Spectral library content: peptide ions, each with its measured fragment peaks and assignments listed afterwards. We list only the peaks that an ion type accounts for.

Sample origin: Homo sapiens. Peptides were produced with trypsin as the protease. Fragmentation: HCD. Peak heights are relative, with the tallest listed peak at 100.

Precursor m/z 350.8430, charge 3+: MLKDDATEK
806.385 11% y7
678.295 78% y6
660.286 12% y6-H2O
603.280 3% b5
563.270 11% y5
472.243 4% internal LKDD
460.240 20% y8^2
451.236 4% y8-H2O^2
448.241 21% y4
430.230 6% y4-H2O
403.699 10% y7^2
395.186 7% y7-NH3^2
377.204 25% y3
359.157 2% internal KDD
357.213 4% internal LKD
302.100 1% internal DDA
276.156 9% y2
258.145 14% y2-H2O
245.131 3% b2
242.187 11% internal LK
231.098 4% internal TE
217.137 26% a2
147.113 26% y1
130.087 19% y1-NH3
129.103 100% y1-H2O
P(correct): 99%

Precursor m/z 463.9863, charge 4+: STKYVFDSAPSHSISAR
854.446 22% y8
757.392 15% y7
670.360 11% y6
653.332 4% y6-NH3
579.313 17% b5
564.272 8% y11^2
555.273 6% y11-H2O^2
533.304 28% y5
506.764 6% y10^2
480.246 10% b4
462.236 6% b4-H2O
446.271 8% y4
427.727 60% y8^2
418.720 6% y8-H2O^2
379.199 10% y7^2
370.195 4% y7-H2O^2
335.684 22% y6^2
333.188 9% y3
326.679 6% y6-H2O^2
263.102 5% internal FD
225.098 6% internal SH
189.087 7% b2
185.092 4% internal PS
175.119 36% y1
161.092 7% a2
136.075 19% Imm-Y
120.081 100% Imm-F
110.071 23% Imm-H
P(correct): 99%